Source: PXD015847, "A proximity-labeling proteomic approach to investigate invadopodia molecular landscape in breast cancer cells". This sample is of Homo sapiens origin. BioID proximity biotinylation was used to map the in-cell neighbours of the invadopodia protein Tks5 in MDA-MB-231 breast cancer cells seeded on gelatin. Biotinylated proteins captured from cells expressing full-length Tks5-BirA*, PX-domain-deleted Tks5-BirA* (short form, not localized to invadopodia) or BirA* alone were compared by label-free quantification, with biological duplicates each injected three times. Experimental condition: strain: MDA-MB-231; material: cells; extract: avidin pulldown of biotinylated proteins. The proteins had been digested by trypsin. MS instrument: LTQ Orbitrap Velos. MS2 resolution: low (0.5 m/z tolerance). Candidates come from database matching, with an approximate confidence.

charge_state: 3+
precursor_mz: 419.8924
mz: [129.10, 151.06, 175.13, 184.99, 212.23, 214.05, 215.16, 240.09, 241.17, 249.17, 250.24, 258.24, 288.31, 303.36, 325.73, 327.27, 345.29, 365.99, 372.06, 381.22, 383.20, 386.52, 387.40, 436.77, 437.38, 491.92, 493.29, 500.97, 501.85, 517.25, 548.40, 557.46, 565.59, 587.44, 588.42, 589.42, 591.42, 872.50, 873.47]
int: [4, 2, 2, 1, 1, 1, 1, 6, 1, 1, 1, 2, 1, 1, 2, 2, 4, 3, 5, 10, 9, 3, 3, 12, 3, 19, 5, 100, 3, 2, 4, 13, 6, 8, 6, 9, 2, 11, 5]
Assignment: QQQMAALTKE(-h2o)K (prob. 70%) / QQQMAALT(-h2o)KEK (prob. 5%) / QEEELRGQIR (prob. 5%) / none of these (prob. 20%)
Peak labels for the first candidate:
327.27  y6-H2O^2+
372.06  y7^2+
436.77  b8^2+
491.92  b9-H2O^2+
500.97  b9^2+
565.59  y10^2+
587.44  b5
872.50  b8